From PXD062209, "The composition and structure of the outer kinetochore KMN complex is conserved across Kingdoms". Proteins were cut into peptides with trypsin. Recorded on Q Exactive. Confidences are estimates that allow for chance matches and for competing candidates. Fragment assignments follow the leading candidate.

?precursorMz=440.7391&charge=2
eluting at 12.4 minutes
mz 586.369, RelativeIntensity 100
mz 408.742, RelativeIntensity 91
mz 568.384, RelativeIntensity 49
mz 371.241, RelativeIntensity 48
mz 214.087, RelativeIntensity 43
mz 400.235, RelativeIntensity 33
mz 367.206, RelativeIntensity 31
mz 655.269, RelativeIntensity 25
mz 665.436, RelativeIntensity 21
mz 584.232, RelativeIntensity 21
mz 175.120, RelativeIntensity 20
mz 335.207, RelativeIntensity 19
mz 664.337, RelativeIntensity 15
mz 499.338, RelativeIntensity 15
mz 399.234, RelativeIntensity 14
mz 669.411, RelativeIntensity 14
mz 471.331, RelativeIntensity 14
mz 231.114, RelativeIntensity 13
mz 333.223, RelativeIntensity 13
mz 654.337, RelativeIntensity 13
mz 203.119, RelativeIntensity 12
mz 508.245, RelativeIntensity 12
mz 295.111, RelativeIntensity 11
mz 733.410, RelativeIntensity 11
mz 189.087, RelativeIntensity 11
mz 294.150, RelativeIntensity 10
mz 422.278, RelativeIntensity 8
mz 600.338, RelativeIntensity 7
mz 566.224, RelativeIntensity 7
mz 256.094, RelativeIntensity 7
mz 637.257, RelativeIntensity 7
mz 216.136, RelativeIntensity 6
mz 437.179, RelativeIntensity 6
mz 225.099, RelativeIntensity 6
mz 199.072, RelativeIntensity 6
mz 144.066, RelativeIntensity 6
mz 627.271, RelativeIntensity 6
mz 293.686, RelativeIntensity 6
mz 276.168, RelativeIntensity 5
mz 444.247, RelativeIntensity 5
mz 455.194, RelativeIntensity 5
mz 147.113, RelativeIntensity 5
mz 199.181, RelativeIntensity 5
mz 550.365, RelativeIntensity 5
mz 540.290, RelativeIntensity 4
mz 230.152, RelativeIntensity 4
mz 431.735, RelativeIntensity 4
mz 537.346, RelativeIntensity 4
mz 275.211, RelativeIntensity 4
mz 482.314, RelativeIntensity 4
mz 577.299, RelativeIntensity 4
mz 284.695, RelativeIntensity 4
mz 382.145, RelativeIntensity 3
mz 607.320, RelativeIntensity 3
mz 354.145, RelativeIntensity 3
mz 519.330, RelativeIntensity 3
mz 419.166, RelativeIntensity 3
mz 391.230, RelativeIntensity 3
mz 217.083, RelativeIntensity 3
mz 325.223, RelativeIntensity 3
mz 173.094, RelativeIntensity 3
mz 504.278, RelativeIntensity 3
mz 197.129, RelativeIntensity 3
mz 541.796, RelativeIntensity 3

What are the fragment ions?
175.120 = y1 +R, 371.241 = y3 +PV, 499.338 = y4 +K, 586.369 = y5 +S, 293.686 = y5^2+, 733.410 = y6 +M[Oxidation], 367.206 = y6^2+, 295.111 = b2 +FM[Oxidation], 382.145 = b3 +S, 482.314 = y4-NH3, 669.411 = y6-CH4SO, 335.207 = y6-CH4SO^2+, 231.114 = b2-CH4SO, 354.145 = a3, 408.742 = p-CH4SO^2+, 431.735 = p-H2O^2+, 325.223 = int(KPV)

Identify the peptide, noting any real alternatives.
FM[Oxidation]SKPVR (very high)

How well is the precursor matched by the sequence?
Since the calculated m/z is 440.7391, the error works out to 0.0 ppm.

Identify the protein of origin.
Eukaryotic initiation factor 4A-1 (EIF4A1, P41376), residues 233 to 239 (other genes whose proteins hold it: 5).

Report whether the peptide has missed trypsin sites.
Zero missed sites.